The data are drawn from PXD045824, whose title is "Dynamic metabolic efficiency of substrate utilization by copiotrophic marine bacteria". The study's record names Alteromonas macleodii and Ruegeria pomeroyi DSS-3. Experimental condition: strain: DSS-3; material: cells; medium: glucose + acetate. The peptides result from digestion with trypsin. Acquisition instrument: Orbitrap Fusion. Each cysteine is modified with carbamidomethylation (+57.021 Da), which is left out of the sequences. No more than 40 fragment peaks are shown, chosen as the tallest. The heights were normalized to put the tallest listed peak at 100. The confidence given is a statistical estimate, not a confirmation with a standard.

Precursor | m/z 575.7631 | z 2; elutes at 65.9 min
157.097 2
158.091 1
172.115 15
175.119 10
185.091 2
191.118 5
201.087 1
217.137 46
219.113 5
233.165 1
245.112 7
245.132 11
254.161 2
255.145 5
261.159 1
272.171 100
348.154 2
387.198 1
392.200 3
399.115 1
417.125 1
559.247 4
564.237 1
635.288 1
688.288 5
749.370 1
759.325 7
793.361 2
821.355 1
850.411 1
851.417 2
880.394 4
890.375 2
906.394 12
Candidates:
  MIFAEGDDPR (0.99)
Formula: C49H75N13O17S
Backbone bonds with an ion: 7 of 9
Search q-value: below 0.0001
Protein match: NADP-dependent malic enzyme (maeB, Q5LWG9)
Position in protein: 445-454
Species: Ruegeria pomeroyi
Measured neutral mass: 1149.512 Da
Ion assignments:
y1: 175.119
y2: 272.171
y3: 387.198
y5: 559.247
y6: 688.288
y7: 759.325
y8: 906.394
b2: 245.132
b3: 392.200
y1-NH3: 158.091
y2-H2O: 254.161
y2-NH3: 255.145
a2: 217.137
internal FA-CO: 191.118
internal AE: 201.087
internal FA: 219.113
internal IF-CO: 233.165
internal IF: 261.159
internal FAE: 348.154
internal EGDD: 417.125